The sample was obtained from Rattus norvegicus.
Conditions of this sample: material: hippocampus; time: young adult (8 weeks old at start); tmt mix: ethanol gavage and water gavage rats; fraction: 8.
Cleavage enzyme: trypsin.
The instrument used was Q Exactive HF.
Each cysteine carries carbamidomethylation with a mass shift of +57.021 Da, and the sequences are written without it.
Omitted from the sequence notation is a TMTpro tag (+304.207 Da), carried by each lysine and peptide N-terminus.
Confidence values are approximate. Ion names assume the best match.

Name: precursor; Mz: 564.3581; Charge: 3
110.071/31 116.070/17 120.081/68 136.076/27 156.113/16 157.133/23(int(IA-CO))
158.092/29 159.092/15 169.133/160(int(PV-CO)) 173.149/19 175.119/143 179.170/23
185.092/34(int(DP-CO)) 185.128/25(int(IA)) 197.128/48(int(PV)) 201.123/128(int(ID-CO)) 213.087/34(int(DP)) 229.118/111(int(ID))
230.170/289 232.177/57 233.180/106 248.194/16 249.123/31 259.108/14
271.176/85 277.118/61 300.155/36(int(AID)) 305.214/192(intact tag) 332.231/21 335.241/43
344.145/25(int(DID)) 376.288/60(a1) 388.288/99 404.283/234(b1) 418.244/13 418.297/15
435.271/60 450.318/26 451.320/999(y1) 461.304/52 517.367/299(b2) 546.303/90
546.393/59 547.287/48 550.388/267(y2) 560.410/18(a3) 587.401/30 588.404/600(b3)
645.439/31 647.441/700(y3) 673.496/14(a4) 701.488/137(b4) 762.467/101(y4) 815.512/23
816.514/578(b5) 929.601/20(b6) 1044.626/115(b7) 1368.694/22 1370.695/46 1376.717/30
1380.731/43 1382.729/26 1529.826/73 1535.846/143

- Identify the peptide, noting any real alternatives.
  VIAIDIDPVK
Conf.: 0.99
Could also be: -